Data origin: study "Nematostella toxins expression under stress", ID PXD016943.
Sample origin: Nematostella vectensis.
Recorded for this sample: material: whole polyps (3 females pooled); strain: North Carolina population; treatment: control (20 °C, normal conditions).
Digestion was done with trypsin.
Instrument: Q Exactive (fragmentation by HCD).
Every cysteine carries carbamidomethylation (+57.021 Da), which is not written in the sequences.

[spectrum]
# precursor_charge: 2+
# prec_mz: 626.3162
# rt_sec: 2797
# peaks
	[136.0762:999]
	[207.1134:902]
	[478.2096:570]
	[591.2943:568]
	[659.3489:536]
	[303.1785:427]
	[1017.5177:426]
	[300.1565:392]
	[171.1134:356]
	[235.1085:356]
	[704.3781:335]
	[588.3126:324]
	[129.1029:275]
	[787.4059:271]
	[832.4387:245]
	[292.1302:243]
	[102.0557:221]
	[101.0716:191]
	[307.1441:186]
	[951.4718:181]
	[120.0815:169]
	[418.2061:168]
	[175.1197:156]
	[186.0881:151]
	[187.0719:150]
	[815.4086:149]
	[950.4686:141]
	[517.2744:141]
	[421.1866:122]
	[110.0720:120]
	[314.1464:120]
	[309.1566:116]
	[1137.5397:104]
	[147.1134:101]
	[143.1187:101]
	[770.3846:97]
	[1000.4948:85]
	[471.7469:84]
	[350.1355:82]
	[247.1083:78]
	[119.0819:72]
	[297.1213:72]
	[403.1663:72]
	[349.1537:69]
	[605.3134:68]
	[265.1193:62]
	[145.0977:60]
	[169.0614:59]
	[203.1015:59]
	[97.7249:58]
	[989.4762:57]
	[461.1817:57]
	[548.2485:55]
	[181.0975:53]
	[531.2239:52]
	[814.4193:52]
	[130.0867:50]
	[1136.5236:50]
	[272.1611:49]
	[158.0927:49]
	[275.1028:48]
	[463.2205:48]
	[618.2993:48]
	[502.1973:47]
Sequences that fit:
  AYGQQILGNCK	99%
PTMs: only the fixed ones
Theoretical neutral mass: 1250.6078 Da
Precursor mass error: +8.1 ppm
Intensity explained: 59%
Backbone bonds with an ion: 9 of 10
Organism: Nematostella vectensis
Stretches of unproven order: A1-Y2
Ion assignments:
- y1 +K, 147.1134
- y2 +C, 307.1441
- y3 +N, 421.1866
- y4 +G, 478.2096
- y5 +L, 591.2943
- y6 +I, 704.3781
- y7 +Q, 832.4387
- y9 +GQ, 1017.5177
- b2 +AY, 235.1085
- b3 +G, 292.1302
- b5 +QQ, 548.2485
- y1-H2O, 129.1029
- y1-NH3, 130.0867
- y4-NH3, 461.1817
- y7-NH3, 815.4086
- y9-NH3, 1000.4948
- b4-NH3, 403.1663
- b5-NH3, 531.2239
- b8-NH3, 814.4193
- a2, 207.1134
- int LG-CO, 143.1187
- int GQ-CO, 158.0927
- int LG, 171.1134
- int GQ, 186.0881
- int GQQ, 314.1464
- int YGQ, 349.1537
- immonium Q, 101.0716
- immonium Y, 136.0762